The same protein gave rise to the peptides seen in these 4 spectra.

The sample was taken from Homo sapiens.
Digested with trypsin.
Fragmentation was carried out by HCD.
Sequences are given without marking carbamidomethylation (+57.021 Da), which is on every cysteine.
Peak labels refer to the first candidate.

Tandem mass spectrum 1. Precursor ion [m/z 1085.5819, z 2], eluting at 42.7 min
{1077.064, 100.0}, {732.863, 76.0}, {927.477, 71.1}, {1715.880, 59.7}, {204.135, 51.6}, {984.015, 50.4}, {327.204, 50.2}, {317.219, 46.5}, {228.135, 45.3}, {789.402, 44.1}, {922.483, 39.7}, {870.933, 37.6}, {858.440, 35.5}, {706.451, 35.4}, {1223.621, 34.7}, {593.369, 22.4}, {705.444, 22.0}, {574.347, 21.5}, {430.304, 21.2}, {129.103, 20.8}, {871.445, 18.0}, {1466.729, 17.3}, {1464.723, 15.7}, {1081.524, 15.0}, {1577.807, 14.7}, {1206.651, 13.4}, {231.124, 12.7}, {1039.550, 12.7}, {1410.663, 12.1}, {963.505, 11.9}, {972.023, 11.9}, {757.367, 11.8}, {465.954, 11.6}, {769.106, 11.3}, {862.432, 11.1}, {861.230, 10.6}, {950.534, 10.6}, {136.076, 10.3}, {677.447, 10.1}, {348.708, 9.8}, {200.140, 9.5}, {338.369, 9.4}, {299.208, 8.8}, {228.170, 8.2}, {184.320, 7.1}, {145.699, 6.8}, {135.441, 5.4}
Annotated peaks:
204.135 → y2
317.219 → y3
430.304 → y4
593.369 → y5
706.451 → y6
950.534 → y8
1223.621 → y11
1715.880 → y15
858.440 → y15^2
922.483 → y16^2
972.023 → y17^2
228.135 → b2
327.204 → b3
705.444 → b6
1464.723 → b13
732.863 → b13^2
1577.807 → b14
789.402 → b14^2
870.933 → b15^2
927.477 → b16^2
984.015 → b17^2
129.103 → y1-18
963.505 → y17-17^2
574.347 → b5-18
862.432 → b15-17^2
200.140 → a2
299.208 → a3
677.447 → a6
1077.064 → p-17^2
228.170 → int VK
136.076 → Y immonium
Matches:
1. NLVKHLNQGTDEDIYLLGK, very high, 99%

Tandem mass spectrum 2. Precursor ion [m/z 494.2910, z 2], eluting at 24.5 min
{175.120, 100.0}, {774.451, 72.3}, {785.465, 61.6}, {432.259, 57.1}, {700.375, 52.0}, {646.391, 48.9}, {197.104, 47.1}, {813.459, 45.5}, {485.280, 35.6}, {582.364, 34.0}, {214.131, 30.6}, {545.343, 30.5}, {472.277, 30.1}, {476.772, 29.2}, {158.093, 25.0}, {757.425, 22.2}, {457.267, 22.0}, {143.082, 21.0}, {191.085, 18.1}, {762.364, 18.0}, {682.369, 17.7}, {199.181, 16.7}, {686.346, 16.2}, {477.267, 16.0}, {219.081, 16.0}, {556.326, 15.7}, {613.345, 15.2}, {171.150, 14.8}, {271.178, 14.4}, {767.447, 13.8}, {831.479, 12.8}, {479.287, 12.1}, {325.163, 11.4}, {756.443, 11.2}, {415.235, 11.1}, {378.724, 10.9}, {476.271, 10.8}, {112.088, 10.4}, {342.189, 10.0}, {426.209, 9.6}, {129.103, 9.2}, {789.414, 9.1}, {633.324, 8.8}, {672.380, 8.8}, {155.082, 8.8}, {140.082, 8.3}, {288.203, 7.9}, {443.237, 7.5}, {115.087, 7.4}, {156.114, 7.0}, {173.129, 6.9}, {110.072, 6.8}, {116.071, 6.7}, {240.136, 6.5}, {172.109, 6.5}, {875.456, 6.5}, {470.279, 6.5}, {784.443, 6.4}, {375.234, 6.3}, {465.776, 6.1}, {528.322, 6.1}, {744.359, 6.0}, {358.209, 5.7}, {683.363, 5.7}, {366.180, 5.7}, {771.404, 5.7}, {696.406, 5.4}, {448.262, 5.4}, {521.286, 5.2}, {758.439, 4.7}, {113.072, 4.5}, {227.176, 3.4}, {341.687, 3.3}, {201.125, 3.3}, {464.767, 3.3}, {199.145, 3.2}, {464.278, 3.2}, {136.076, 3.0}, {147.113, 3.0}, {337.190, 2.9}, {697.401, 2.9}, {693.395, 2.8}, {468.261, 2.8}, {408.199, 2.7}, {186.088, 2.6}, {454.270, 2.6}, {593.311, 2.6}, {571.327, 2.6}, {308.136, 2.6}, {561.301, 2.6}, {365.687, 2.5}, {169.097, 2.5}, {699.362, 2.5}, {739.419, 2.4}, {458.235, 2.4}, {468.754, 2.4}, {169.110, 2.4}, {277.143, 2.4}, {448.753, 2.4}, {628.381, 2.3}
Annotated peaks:
175.120 → y1
288.203 → y2
375.234 → y3
432.259 → y4
545.343 → y5
646.391 → y6
774.451 → y7
465.776 → y8^2
214.131 → b2
342.189 → b3
443.237 → b4
556.326 → b5
613.345 → b6
700.375 → b7
813.459 → b8
158.093 → y1-17
271.178 → y2-17
358.209 → y3-17
415.235 → y4-17
528.322 → y5-17
628.381 → y6-18
756.443 → y7-18
757.425 → y7-17
378.724 → y7-18^2
457.267 → y8-17^2
197.104 → b2-17
325.163 → b3-17
426.209 → b4-17
682.369 → b7-18
341.687 → b7-18^2
672.380 → a7
785.465 → a8
485.280 → p-18^2
173.129 → int SL-28
201.125 → int SL
112.088 → R-17 immonium
Matches:
1. GRQTLGSLR, very high, 99%

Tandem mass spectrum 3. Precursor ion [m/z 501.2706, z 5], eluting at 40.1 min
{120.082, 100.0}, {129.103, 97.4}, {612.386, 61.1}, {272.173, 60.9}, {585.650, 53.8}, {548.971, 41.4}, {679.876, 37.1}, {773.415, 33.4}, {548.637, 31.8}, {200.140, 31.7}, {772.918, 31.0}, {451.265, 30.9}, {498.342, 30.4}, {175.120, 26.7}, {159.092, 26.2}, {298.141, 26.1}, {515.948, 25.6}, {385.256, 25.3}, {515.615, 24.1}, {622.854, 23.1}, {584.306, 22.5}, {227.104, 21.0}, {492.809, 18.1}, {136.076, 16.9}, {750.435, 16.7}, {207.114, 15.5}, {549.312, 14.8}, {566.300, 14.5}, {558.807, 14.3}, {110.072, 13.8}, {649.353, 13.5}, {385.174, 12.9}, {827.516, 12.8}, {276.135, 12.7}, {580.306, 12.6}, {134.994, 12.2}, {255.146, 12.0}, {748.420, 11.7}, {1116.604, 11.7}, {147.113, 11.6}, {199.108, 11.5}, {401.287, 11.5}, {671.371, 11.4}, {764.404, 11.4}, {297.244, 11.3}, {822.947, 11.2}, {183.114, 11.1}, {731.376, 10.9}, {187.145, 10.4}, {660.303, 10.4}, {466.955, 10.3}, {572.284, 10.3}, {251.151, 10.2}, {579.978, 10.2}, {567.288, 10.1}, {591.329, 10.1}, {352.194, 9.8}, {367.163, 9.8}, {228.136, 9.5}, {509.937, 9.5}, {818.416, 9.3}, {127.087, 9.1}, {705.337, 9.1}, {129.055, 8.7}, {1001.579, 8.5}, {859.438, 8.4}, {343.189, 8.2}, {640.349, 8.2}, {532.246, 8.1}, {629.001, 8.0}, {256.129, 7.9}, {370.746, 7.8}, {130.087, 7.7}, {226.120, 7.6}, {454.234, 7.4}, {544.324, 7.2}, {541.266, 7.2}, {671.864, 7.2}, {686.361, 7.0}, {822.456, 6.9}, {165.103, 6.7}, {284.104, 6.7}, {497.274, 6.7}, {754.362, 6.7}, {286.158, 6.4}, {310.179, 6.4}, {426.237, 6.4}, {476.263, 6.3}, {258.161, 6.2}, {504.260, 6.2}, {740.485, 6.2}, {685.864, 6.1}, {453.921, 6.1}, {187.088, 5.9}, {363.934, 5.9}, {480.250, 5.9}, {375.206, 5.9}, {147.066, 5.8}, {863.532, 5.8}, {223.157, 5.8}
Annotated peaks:
175.120 → y1
272.173 → y2
385.256 → y3
498.342 → y4
612.386 → y5
740.485 → y6
370.746 → y6^2
827.516 → y7
1001.579 → y9
1116.604 → y10
558.807 → y10^2
622.854 → y11^2
679.876 → y12^2
772.918 → y13^2
515.615 → y13^3
822.456 → y14^2
548.637 → y14^3
591.329 → y15^3
640.349 → y16^3
200.140 → b2
426.237 → b4
497.274 → b5
584.306 → b6
731.376 → b7
859.438 → b8
255.146 → y2-17
764.404 → y13-17^2
183.114 → b2-17
480.250 → b5-17
566.300 → b6-18
199.108 → int PE-28
227.104 → int PE
228.136 → int QV
258.161 → int VW-28
276.135 → int FQ
286.158 → int VW
298.141 → int PEA
375.206 → int FQV
385.174 → int PEAS
532.246 → int PEASF
660.303 → int PEASFQ
120.082 → F immonium
159.092 → W immonium
515.948 → y13^3 M+1
548.971 → y14^3 M+1
773.415 → y13^2 M+1
Matches:
1. AKPEASFQVWNKDSSSKNLIPR, very high, 99%

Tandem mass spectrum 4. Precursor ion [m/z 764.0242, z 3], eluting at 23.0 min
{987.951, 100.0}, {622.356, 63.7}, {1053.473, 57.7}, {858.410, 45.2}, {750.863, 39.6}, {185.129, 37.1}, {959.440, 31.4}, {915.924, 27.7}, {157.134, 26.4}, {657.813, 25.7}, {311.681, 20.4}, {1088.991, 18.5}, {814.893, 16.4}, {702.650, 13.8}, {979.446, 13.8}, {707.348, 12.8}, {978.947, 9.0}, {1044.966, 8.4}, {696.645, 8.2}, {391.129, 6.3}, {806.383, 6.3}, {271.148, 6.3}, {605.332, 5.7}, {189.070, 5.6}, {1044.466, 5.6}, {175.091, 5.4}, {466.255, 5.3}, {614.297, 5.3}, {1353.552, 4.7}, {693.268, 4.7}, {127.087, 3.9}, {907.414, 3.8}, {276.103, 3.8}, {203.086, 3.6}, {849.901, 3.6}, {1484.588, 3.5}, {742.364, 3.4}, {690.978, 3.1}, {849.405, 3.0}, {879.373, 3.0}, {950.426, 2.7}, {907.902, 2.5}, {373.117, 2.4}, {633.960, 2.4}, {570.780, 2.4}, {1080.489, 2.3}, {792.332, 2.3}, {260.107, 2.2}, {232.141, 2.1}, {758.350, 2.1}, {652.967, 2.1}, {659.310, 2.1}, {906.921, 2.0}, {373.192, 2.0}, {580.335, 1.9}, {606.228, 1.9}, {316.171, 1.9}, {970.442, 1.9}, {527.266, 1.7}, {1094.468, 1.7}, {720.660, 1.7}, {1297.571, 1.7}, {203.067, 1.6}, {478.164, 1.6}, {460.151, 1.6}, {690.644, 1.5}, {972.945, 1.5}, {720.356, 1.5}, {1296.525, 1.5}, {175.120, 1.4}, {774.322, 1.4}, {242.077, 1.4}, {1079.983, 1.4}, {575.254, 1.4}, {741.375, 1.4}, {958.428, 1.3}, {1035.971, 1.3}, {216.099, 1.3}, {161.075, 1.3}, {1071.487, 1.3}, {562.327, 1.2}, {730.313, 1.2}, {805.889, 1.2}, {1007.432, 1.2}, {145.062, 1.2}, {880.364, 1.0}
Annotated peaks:
175.120 → y1
232.141 → y2
622.356 → y5
311.681 → y5^2
527.266 → y9^2
570.780 → y10^2
614.297 → y11^2
657.813 → y12^2
707.348 → y13^2
750.863 → y14^2
814.893 → y15^2
858.410 → y16^2
915.924 → y17^2
959.440 → y18^2
987.951 → y19^2
1053.473 → y20^2
702.650 → y20^3
1088.991 → y21^2
185.129 → b2
316.171 → b3
373.192 → b4
575.254 → b6
605.332 → y5-17
720.356 → y6-17
805.889 → y15-18^2
806.383 → y15-17^2
849.405 → y16-18^2
849.901 → y16-17^2
906.921 → y17-18^2
907.414 → y17-17^2
950.426 → y18-18^2
978.947 → y19-18^2
979.446 → y19-17^2
1044.466 → y20-18^2
1044.966 → y20-17^2
1079.983 → y21-18^2
958.428 → b10-18
157.134 → a2
758.350 → p-17^3
145.062 → int GS
161.075 → int MG-28
175.091 → int AM-28
189.070 → int MG
203.067 → int SD
203.086 → int AM
216.099 → int SQ
260.107 → int AMG
276.103 → int MGS
391.129 → int MGSD
1080.489 → y21-18^2 M+1
Matches:
1. LAMGSDSQSVSSSSTQDPHRGR, very high, 99%

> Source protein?
Beta-galactoside alpha-2,6-sialyltransferase 1 (ST6GAL1, P15907).

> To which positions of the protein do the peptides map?
LAMGSDSQSVSSSSTQDPHRGR (54-75), GRQTLGSLR (74-82), AKPEASFQVWNKDSSSKNLIPR (87-108), NLVKHLNQGTDEDIYLLGK (377-395).

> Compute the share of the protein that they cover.
Together they cover 70 out of 406 residues (17%).